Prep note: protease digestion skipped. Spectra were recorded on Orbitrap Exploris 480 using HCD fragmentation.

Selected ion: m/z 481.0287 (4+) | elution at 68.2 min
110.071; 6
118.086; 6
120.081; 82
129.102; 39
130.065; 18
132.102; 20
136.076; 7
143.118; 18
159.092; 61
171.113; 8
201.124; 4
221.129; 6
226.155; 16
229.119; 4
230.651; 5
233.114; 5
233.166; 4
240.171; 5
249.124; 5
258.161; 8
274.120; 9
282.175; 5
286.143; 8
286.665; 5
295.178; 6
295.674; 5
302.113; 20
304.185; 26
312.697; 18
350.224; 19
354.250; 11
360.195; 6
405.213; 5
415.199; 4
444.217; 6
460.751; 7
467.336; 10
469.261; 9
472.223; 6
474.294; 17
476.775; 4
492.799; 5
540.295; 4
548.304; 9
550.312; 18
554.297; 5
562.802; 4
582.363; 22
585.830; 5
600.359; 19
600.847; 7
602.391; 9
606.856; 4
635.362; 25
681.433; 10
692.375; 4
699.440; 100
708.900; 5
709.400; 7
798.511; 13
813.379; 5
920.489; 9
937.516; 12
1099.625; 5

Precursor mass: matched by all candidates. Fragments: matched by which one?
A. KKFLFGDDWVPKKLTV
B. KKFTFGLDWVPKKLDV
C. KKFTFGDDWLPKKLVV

B
Per candidate, the matched b and y ions number 2 for A, 17 for B and 6 for C.

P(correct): 99%
Peak assignments:
mz,ion
699.440,y6
120.081,Imm-F
159.092,Imm-W
129.102,b2^2+
635.362,y11^2+
582.363,int(PKKLD)
302.113,int(DW)
350.224,y6^2+
143.118,int(GL-CO)
550.312,y9^2+
474.294,y4
226.155,int(PK)
798.511,y7
937.516,b8
354.250,int(PKK)
467.336,int(PKKL)
681.433,y6-H2O
920.489,b8-NH3
274.120,int(DW-CO)
602.391,y5
469.261,b8^2+
171.113,int(GL)
286.143,int(GLD)
709.400,b6
460.751,b8-NH3^2+
118.086,y1
472.223,int(GLDW)
221.129,int(FT-CO)
492.799,y8^2+
249.124,int(FT)
1099.625,y9
233.114,y2
708.900,y12^2+
240.171,b2-NH3
606.856,y10^2+
476.775,precursor-NH3^4+
201.124,int(LD-CO)
692.375,b6-NH3
415.199,int(LDW)
229.119,int(LD)